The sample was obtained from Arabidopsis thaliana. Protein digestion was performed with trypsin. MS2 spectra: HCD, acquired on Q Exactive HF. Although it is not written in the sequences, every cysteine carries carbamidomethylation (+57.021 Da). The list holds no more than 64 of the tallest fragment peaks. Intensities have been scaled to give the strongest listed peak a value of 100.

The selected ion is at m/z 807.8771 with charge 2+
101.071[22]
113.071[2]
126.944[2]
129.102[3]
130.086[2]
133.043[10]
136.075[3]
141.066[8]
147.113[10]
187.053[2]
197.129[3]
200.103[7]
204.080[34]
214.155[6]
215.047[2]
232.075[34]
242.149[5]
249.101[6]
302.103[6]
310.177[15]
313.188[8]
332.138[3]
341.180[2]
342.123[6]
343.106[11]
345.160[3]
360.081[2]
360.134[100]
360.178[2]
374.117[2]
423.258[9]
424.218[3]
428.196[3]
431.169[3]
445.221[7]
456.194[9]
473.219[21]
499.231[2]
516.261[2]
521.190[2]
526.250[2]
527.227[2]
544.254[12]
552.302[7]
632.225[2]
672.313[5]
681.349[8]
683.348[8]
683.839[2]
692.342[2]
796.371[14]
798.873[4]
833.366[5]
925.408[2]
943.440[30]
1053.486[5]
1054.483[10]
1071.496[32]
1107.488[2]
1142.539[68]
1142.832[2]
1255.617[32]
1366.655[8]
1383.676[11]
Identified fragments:
y1 +K 147.113
y2 +Y 310.177
y3 +L 423.258
y4 +E 552.302
y5 +E 681.349
y6 +D 796.371
y7 +F 943.440
y8 +Q 1071.496
y9 +A 1142.539
y10 +L 1255.617
y11 +Q 1383.676
y11(2+) 692.342
b2 +CA 232.075
b3 +Q 360.134
b4 +L 473.219
b5 +A 544.254
b6 +Q 672.313
y1-H2O 129.102
y1-NH3 130.086
y8-H2O 1053.486
y11-NH3 1366.655
b3-H2O 342.123
b3-NH3 343.106
b4-NH3 456.194
b5-H2O 526.250
b5-NH3 527.227
a1 133.043
a2 204.080
a3 332.138
a4 445.221
a5 516.261
precursor-H2O(2+) 798.873
AQ internal 200.103
QL-CO internal 214.155
QL internal 242.149
AQL internal 313.188
DEE internal 374.117
FDEE internal 521.190
imm Q 101.071
imm Y 136.075
Proposed sequence: CAQLAQFDEELYK (prob. 0.99)
Mods: only the fixed ones
Formula: C71H107N17O24S
Calculated monoisotopic mass: 1613.7396 Da
Matched intensity: 87%
Cleavages seen: 11 of 12